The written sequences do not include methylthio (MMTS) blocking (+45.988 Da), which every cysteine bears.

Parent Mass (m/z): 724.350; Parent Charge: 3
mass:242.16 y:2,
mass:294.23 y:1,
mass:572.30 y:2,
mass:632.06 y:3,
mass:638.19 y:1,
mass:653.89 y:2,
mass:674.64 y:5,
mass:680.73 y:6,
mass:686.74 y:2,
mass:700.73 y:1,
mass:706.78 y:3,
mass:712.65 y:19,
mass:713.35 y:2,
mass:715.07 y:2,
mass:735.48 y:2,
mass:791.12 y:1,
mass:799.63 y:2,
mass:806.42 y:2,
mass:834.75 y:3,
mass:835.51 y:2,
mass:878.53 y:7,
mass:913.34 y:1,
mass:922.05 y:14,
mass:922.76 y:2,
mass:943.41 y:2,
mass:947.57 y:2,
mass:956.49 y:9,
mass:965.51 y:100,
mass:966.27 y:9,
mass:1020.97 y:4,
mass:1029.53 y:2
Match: IQSSSAQYYTVHSSQGGSGVK [confident, 99%]
Modified residues: none | Calculated mass: 2170.0291 Da | Explained intensity: 62% | Bond coverage: 4 of 20 | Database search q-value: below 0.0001 | Protein: BAT2 N-terminal domain-containing protein (BEMITA_LOCUS12004, A0A9P0AL31) | Protein's organism: Bemisia tabaci
Peaks accounted for: 878.53 = y17++, 922.05 = y18++, 943.41 = y10, 956.49 = y19-H2O++, 965.51 = y19++

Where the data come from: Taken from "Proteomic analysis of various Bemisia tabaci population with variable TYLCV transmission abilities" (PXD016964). The sample was obtained from Bemisia tabaci. Conditions of this sample: material: whole adult insects; medium: cotton seedlings. Protease used: trypsin. The experiment used LTQ Orbitrap Velos as its mass spectrometer. Expect fragment mass errors of up to 0.5 m/z.